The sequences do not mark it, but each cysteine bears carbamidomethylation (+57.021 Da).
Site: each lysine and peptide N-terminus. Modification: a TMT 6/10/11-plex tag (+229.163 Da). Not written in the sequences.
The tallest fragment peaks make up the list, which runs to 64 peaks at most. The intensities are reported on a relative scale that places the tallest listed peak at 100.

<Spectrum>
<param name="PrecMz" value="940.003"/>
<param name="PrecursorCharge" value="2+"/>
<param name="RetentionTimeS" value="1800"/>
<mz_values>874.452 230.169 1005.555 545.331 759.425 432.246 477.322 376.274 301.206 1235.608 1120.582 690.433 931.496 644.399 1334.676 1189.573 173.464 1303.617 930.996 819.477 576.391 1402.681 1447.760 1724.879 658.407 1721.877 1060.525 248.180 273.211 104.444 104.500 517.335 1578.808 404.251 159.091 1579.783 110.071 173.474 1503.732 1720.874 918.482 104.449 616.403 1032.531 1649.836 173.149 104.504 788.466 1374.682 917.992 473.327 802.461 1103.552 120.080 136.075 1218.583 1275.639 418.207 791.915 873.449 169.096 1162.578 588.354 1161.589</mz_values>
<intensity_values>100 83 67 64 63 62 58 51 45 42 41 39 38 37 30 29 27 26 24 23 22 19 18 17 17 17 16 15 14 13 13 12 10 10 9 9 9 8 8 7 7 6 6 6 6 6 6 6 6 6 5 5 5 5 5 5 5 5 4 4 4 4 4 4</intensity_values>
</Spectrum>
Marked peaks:
| m/z | ion |
|---|---|
| 376.274 | y1 |
| 477.322 | y2 |
| 576.391 | y3 |
| 690.433 | y4 |
| 819.477 | y5 |
| 1005.555 | y6 |
| 1120.582 | y7 |
| 1235.608 | y8 |
| 1334.676 | y9 |
| 1447.760 | y10 |
| 1578.808 | y11 |
| 301.206 | b1 |
| 432.246 | b2 |
| 545.331 | b3 |
| 644.399 | b4 |
| 759.425 | b5 |
| 874.452 | b6 |
| 1060.525 | b7 |
| 1189.573 | b8 |
| 1303.617 | b9 |
| 1402.681 | b10 |
| 1503.732 | b11 |
| 1103.552 | y7-NH3 |
| 1218.583 | y8-NH3 |
| 273.211 | a1 |
| 404.251 | a2 |
| 517.335 | a3 |
| 616.403 | a4 |
| 1032.531 | a7 |
| 1374.682 | a10 |
| 930.996 | p-H2O²⁺ |
| 931.496 | p-NH3²⁺ |
| 159.091 | imm. W |
| 230.169 | tag ion |
Possible sequences:
1) AMLVDDWENVTK	0.99
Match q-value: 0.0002 | Protein's organism: Chaetomium thermophilum | Measured neutral mass: 1877.991 Da | Order not fixed by the main ion series: none

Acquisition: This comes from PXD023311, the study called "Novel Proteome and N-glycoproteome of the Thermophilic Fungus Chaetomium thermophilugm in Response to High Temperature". Species: Thermochaetoides thermophila. The protein sample was treated with trypsin for digestion. The mass spectrometer used was Q Exactive Plus, with HCD as the fragmentation method.